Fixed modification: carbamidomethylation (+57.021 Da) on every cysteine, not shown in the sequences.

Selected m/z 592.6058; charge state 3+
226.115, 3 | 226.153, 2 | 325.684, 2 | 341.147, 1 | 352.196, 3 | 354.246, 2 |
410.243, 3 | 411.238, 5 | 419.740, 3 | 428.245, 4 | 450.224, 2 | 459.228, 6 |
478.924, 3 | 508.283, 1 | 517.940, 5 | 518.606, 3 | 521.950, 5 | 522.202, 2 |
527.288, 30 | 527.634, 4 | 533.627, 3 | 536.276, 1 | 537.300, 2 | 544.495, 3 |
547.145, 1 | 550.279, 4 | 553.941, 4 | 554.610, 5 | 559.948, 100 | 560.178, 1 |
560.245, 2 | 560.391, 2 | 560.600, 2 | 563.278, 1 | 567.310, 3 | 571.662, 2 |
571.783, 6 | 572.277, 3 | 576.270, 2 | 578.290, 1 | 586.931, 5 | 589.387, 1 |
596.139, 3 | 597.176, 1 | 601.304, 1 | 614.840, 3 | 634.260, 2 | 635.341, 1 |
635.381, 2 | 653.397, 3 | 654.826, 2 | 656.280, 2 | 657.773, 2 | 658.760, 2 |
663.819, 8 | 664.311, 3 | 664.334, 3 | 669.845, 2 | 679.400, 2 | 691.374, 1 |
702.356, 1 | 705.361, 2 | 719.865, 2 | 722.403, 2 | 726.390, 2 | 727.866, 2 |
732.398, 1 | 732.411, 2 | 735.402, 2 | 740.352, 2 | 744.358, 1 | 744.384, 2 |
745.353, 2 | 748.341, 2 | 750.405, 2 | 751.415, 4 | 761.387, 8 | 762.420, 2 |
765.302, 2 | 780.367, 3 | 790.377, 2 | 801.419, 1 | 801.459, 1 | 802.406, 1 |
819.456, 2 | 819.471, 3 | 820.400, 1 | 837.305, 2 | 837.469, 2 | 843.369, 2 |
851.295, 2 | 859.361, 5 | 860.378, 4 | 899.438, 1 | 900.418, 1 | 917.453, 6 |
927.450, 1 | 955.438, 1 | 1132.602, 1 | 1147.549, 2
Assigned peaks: 428.245 = y4 | 653.397 = y6 +PK | 820.400 = y7 +S(+79.97) | 917.453 = y8 +P | 459.228 = y8^2+ | 571.783 = y10^2+ +PQ | 663.819 = y12^2+ +PS | 727.866 = y13^2+ +K | 634.260 = b6 | 859.361 = b8 +PQ | 226.153 = y2-H2O | 410.243 = y4-H2O | 635.381 = y6-H2O | 819.471 = y8-H3PO4 | 899.438 = y8-H2O | 900.418 = y8-NH3 | 450.224 = y8-H2O^2+ | 563.278 = y10-NH3^2+ | 614.840 = y12-H3PO4^2+ | 654.826 = y12-H2O^2+ | 352.196 = b4-H3PO4 | 536.276 = b6-H3PO4 | 761.387 = b8-H3PO4 | 559.948 = parent-H3PO4^3+ | 586.931 = parent-NH3^3+
Top candidate: GS(+79.97)PKPSPQPS(+79.97)PKPSPK (prob. 85%)
Chemical formula: C72H120N20O28P2 | Calculated mass: 1774.8056 Da | Precursor error: -5.7 ppm | Explained intensity: 48% | Backbone bonds with an ion: 7 of 15 | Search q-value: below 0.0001 | Source protein: Leiomodin-1 (LMOD1, P29536) | Position in protein: 507-522 | Protein's organism: Homo sapiens

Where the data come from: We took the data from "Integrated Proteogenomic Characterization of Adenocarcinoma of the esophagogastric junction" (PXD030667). The origin of the sample is Homo sapiens. The protease used was trypsin. The mass spectrometer was autoflex.